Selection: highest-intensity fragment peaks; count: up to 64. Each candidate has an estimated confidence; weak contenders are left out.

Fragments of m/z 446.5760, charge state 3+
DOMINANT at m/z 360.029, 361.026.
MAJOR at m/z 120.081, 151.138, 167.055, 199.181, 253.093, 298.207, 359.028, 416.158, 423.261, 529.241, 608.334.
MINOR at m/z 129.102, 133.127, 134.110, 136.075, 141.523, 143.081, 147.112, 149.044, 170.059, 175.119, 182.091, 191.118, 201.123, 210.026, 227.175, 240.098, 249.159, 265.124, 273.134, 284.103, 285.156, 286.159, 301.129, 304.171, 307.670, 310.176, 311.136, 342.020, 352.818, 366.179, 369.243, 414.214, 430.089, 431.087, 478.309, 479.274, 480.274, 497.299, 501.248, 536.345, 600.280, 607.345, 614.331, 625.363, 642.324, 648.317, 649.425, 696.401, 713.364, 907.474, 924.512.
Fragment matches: 151.138 [y1+ +K[Label:2H(4)]] | 298.207 [y2+ +F] | 369.243 [y3+ +A] | 497.299 [y4+ +Q] | 249.159 [y4++] | 625.363 [y5+ +Q] | 696.401 [y6+ +A] | 924.512 [y8+ +DI] | 414.214 [b3+ +LYH] | 529.241 [b4+ +D] | 265.124 [b4++] | 642.324 [b5+ +I] | 713.364 [b6+ +A] | 133.127 [y1-H2O+] | 134.110 [y1-NH3+] | 480.274 [y4-NH3+] | 608.334 [y5-NH3+] | 907.474 [y8-NH3+] | 501.248 [a4+] | 614.331 [a5+] | 366.179 [int HDI] | 416.158 [int YHD] | 120.081 [immonium F] | 136.075 [immonium Y]
Rank 1: LYHDIAQQAFK[Label:2H(4)], almost certain
PTMs: a SILAC label on K11; Elemental formula: C62H88[2H]4N16O17; Calculated mass: 1336.7077 Da; Precursor error: -1.2 ppm; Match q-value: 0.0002; Source protein: Eukaryotic translation initiation factor 3 subunit A (EIF3A, Q14152); Position in protein: 173-183; Protein's organism: Homo sapiens; Measured neutral mass: 1336.706 Da; Residues the ladder does not order: L1-H3

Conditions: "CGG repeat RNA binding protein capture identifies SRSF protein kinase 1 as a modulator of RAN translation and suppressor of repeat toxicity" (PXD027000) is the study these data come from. The sample originates from Homo sapiens. Sample details: strain: HEK293T; material: cells; extract: FLAG pull-down of PP7-tagged RNA. The peptides result from digestion with trypsin. Fragment spectra were generated by HCD and measured on Orbitrap Fusion.